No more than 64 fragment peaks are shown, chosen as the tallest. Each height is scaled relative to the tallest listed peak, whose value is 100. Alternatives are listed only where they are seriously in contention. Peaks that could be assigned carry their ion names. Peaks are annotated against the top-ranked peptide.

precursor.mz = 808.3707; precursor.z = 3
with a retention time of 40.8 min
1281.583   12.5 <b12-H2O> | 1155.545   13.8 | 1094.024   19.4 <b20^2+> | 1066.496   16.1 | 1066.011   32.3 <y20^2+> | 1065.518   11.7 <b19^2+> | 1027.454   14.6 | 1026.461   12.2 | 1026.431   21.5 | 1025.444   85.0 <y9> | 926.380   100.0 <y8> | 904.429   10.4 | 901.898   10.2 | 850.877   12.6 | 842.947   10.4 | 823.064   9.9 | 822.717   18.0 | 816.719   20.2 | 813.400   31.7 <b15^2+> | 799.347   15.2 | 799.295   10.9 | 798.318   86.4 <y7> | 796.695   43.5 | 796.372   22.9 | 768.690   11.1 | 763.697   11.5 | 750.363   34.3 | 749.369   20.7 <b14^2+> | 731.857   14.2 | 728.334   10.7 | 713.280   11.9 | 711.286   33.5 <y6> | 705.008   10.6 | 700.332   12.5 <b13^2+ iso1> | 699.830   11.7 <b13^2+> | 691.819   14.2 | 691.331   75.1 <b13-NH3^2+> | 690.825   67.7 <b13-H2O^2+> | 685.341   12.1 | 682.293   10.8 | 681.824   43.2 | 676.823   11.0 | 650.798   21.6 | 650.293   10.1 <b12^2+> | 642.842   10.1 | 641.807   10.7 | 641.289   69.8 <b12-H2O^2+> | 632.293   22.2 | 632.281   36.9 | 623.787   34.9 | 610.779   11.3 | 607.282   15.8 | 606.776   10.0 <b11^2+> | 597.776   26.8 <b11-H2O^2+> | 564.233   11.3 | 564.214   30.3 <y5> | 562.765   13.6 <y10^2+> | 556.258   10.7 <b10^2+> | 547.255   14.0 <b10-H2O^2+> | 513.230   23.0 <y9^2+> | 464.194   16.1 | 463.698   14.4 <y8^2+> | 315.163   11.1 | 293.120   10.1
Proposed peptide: EYTCKVTQGTTSVVQSFNRGDC
Estimated confidence: 0.99
Other contenders: none close
Modified residues: none
Elemental formula: C100H159N29O37S2
Monoisotopic mass: 2422.0893 Da
Precursor error: +0.4 ppm
Explained intensity: 55%
Measured neutral mass: 2422.090 Da

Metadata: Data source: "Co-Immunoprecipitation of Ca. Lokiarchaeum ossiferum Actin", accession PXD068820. Taxonomy: Candidatus Lokiarchaeum ossiferum. Sample details: material: formaldehyde-crosslinked cell lysate; treatment: anti-Lokiactin antibody pull-down; extract: immunoprecipitation, on-bead digest. Digestion: trypsin. Data were collected on timsTOF HT.